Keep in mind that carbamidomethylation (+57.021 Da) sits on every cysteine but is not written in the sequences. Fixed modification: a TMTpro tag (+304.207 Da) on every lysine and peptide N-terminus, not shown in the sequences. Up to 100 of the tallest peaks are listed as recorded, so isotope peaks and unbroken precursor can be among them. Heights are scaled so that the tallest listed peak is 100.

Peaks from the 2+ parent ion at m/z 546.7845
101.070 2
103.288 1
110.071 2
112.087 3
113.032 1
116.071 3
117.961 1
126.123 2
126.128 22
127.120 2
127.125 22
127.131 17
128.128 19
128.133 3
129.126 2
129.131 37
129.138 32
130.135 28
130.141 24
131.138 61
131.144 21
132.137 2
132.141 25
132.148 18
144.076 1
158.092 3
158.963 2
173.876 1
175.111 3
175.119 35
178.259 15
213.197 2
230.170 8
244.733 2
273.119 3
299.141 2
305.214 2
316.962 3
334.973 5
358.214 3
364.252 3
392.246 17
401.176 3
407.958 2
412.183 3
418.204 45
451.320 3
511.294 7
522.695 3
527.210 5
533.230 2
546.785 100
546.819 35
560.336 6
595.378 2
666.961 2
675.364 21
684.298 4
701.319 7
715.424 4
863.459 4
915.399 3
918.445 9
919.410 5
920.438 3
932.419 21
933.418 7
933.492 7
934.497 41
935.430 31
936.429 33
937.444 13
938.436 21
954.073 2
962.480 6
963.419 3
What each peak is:
546.785: precursor++
131.138: tag reporter
418.204: y3
129.131: tag reporter
175.119: y1
129.138: tag reporter
130.135: tag reporter
132.141: tag reporter
130.141: tag reporter
127.125: tag reporter
126.128: tag reporter
131.144: tag reporter
675.364: b4
128.128: tag reporter
132.148: tag reporter
127.131: tag reporter
392.246: b1
918.445: b6
701.319: y6
560.336: b3
527.210: internal PADQD
684.298: y6-NH3
158.092: y1-NH3
412.183: internal PADQ
128.133: tag reporter
364.252: a1
401.176: y3-NH3
112.087: imm(R-NH3)
273.119: y2-NH3
305.214: whole tag
127.120: tag reporter
129.126: tag reporter
132.137: tag reporter
533.230: y4
101.070: imm(Q)
126.123: tag reporter
Assignment: SPADQDR
How sure: fair, 80%
Neutral mass: 1091.554 Da

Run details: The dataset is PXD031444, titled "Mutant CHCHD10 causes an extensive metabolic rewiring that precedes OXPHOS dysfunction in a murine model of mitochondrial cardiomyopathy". The sample material stems from Mus musculus. Recorded for this sample: material: heart. Enzymatic digestion was performed using trypsin. The fragmentation method was HCD, and the measurements were made on Orbitrap Fusion Lumos.